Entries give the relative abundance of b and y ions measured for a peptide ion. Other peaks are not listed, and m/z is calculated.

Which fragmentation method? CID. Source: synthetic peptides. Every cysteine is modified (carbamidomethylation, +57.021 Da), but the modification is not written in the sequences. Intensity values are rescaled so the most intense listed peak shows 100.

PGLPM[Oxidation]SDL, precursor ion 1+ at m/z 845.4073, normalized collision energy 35
578.249:100 = y5
714.313:37 = b7
691.333:10 = y6
512.254:4 = b5
599.286:4 = b6
268.166:2 = b3
365.218:2 = b4
481.196:1 = y4

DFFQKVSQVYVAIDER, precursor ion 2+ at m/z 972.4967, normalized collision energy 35
1179.600:100 = y10
1278.669:58 = y11
914.983:52 = y15(2+)
865.441:43 = y7
765.393:39 = b6
603.310:27 = y5
964.510:20 = y8
304.162:18 = y2
841.449:18 = y14(2+)
1092.568:17 = y9
702.378:16 = y6
1640.832:16 = b14
1079.552:15 = b9
1341.684:15 = b11
1406.764:14 = y12
703.886:11 = y12(2+)
1525.805:10 = b13
419.188:7 = y3
852.425:7 = b7
1242.615:7 = b10
532.273:6 = y4
538.230:6 = b4
1412.721:6 = b12
410.171:5 = b3
666.325:5 = b5
767.915:4 = y13(2+)
980.484:3 = b8
1769.875:3 = b15
1534.822:2 = y13
590.304:1 = y10(2+)

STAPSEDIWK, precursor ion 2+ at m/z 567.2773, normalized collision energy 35
874.430:100 = y7
473.237:56 = y8(2+)
437.719:37 = y7(2+)
945.468:35 = y8
260.124:7 = b3
777.378:7 = y6
189.087:4 = b2
333.192:4 = y2
523.761:4 = y9(2+)
561.303:4 = y4
801.362:4 = b8
987.442:4 = b9
446.276:3 = y3
690.346:3 = y5
357.177:2 = b4
444.209:2 = b5
688.278:2 = b7
389.193:1 = y6(2+)

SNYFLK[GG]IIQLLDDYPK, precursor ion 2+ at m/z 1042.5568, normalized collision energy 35
1104.594:100 = y9
1217.678:98 = y10
991.509:59 = y8
1459.816:51 = y11
863.451:49 = y7
980.520:42 = b7
750.367:41 = y6
1093.604:36 = b8
637.283:35 = y5
867.436:32 = b6
407.229:27 = y3
1447.831:25 = b11
522.256:24 = y4
1840.948:22 = b14
1334.747:21 = b10
1677.885:21 = b13
1572.900:19 = y12
1221.663:18 = b9
625.298:16 = b5
860.488:16 = y13(2+)
1562.858:14 = b12
786.953:11 = y12(2+)
942.019:11 = y14(2+)
365.146:8 = b3
512.214:7 = b4
730.411:7 = y11(2+)
1719.968:7 = y13
999.041:5 = y15(2+)
920.978:3 = b14(2+)
609.342:2 = y10(2+)
839.446:2 = b13(2+)
969.504:2 = b15(2+)
552.800:1 = y9(2+)
781.932:1 = b12(2+)

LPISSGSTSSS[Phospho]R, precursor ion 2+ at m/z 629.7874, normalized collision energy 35
573.245:100 = y11(2+)
524.719:72 = y10(2+)
935.347:55 = y9
761.283:28 = y7
324.228:27 = b3
848.315:27 = y8
516.181:26 = y4
1048.431:23 = y10
411.260:20 = b4
555.314:19 = b6
211.144:15 = b2
498.292:14 = b5
617.229:10 = y5
642.346:10 = b7
830.425:10 = b9
704.261:9 = y6
917.457:8 = b10
424.661:7 = y8(2+)
342.117:4 = y2
381.145:3 = y7(2+)
468.177:3 = y9(2+)
743.393:3 = b8
429.149:2 = y3
1084.456:2 = b11
1145.483:2 = y11

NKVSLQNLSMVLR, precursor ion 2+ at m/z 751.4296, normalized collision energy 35
1160.646:100 = y10
960.530:31 = y8
605.344:29 = y5
694.408:28 = y12(2+)
832.471:27 = y7
1073.614:21 = y9
342.214:19 = b3
670.388:13 = b6
718.428:13 = y6
542.330:12 = b5
897.515:11 = b8
429.246:9 = b4
518.312:9 = y4
288.203:8 = y2
387.271:8 = y3
1214.656:7 = b11
1327.740:7 = b12
1115.588:6 = b10
984.547:5 = b9
784.431:4 = b7
1259.714:4 = y11
537.310:3 = y9(2+)
630.361:2 = y11(2+)
335.698:1 = b6(2+)
480.768:1 = y8(2+)
607.832:1 = b11(2+)

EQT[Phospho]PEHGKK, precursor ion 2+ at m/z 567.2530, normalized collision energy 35
695.383:100 = y6
469.288:61 = y4
536.175:55 = b4
502.732:44 = y8(2+)
438.702:41 = y7(2+)
439.122:29 = b3
494.200:28 = b8(2+)
332.229:22 = y3
665.218:21 = b5
987.393:18 = b8
275.208:13 = y2
258.108:12 = b2
859.298:11 = b7
430.153:9 = b7(2+)
802.277:7 = b6
876.398:5 = y7
598.331:4 = y5
235.148:3 = y4(2+)
401.642:3 = b6(2+)
1004.456:3 = y8
299.669:2 = y5(2+)
348.195:2 = y6(2+)

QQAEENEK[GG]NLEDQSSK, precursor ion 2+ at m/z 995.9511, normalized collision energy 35
920.432:100 = y8
564.262:87 = y5
693.305:78 = y6
1162.570:62 = y9
449.235:57 = y4
1405.655:48 = y11
867.892:42 = y14(2+)
806.389:40 = y7
767.853:31 = y12(2+)
1291.612:27 = y10
832.374:18 = y13(2+)
931.922:16 = y15(2+)
1534.698:15 = y12
922.898:13 = b15(2+)
321.177:12 = y3
1542.667:12 = b12
703.331:10 = y11(2+)
1427.640:10 = b11
1734.778:9 = y14
1298.597:7 = b10
1071.470:6 = b8
581.789:5 = y9(2+)
879.382:5 = b14(2+)
1663.741:5 = y13
829.332:4 = b7
1185.513:4 = b9
646.310:3 = y10(2+)
460.720:2 = y8(2+)
1670.725:2 = b13
1757.757:2 = b14
328.162:1 = b3
586.247:1 = b5
835.866:1 = b13(2+)

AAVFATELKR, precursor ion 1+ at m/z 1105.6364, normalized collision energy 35
803.430:100 = b8
416.298:91 = y3
690.346:83 = b7
931.525:35 = b9
864.494:34 = y7
717.425:31 = y6
963.562:29 = y8
646.388:23 = y5
460.255:22 = b5
545.341:18 = y4
389.218:15 = b4
561.303:15 = b6
1034.599:15 = y9

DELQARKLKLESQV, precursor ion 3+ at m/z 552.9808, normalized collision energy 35
770.428:100 = b13(2+)
706.399:31 = b12(2+)
541.819:28 = b9(2+)
771.454:20 = y13(2+)
245.077:14 = b2
662.883:10 = b11(2+)
650.391:7 = y11(2+)
477.772:5 = b8(2+)
586.362:5 = y10(2+)
713.358:4 = b6
358.161:3 = b3
598.362:3 = b10(2+)
246.145:2 = y2
421.230:2 = b7(2+)
486.219:2 = b4
575.304:2 = y5
816.483:2 = y7
357.182:1 = b6(2+)
703.398:1 = y6

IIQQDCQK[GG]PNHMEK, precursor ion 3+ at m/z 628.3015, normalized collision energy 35
828.865:100 = y12(2+)
764.835:49 = y11(2+)
700.806:26 = y10(2+)
885.406:20 = y13(2+)
643.292:16 = y9(2+)
886.409:16 = b7
227.175:13 = b2
755.350:13 = y6
355.234:7 = b3
499.248:5 = y7(2+)
598.320:5 = b5
378.179:4 = y6(2+)
564.777:4 = b8(2+)
868.896:4 = b13(2+)
407.196:2 = y3
483.293:2 = b4
613.303:2 = b9(2+)
738.854:2 = b11(2+)
804.375:2 = b12(2+)
544.255:1 = y4
563.277:1 = y8(2+)
758.350:1 = b6
997.488:1 = y7
1128.547:1 = b8

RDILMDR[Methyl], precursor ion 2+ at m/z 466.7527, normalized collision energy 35
744.371:100 = b6
189.135:55 = y1
661.370:27 = y5
272.135:14 = b2
776.397:14 = y6
629.344:11 = b5
548.286:10 = y4
435.202:8 = y3
498.303:7 = b4
304.162:3 = y2
385.219:2 = b3
249.655:1 = b4(2+)

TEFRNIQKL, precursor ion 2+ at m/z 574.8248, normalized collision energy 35
889.453:100 = b7
459.780:56 = y7(2+)
761.394:30 = b6
260.197:18 = y2
231.098:8 = b2
509.277:8 = b8(2+)
918.552:8 = y7
648.310:6 = b5
534.267:5 = b4
386.245:4 = y6(2+)
501.340:4 = y4
771.484:4 = y6
388.255:3 = y3
445.230:3 = b7(2+)
524.301:3 = y8(2+)
381.201:2 = b6(2+)
615.382:2 = y5
1017.548:2 = b8